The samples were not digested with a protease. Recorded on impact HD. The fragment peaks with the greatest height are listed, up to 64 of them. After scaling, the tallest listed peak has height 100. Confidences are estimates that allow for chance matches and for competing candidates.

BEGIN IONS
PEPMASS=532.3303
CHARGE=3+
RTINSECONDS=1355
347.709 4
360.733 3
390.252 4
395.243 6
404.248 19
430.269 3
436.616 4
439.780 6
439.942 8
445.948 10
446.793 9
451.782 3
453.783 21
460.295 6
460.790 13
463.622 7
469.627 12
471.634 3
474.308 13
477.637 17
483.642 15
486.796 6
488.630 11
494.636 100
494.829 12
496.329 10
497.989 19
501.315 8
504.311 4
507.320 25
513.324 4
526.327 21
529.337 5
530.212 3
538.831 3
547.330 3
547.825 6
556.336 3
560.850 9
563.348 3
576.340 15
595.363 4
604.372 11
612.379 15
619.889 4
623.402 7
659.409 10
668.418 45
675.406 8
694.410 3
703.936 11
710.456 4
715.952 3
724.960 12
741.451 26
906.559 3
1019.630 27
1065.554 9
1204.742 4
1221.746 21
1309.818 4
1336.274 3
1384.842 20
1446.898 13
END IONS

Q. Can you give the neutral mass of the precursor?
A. Take the m/z, subtract 1.00728, multiply what remains by 3, and you get 1593.969 Da.

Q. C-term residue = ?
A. G, that is, glycine.

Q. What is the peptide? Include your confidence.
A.
1. LPQRKPSLVTSKLAG | confident, 99%

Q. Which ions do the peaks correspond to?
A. {"y14+++": 494.636, "b12++": 668.418, "b9": 1019.630, "y14++": 741.451, "precursor-H2O+++": 526.327, "y13": 1384.842, "b7++": 404.248, "y6": 576.340, "b8++": 460.790, "b13++": 724.960, "b11++": 604.372, "b12-H2O++": 659.409, "b10++": 560.850, "b9-H2O++": 501.315, "y7": 675.406, "b5": 623.402, "y10++": 486.796, "b7-H2O++": 395.243, "b11-H2O++": 595.363, "y12-H2O++": 619.889, "internal-TSKL": 430.269, "b13-H2O++": 715.952, "b6++": 360.733, "b8-H2O++": 451.782, "internal-PQRKPS": 694.410}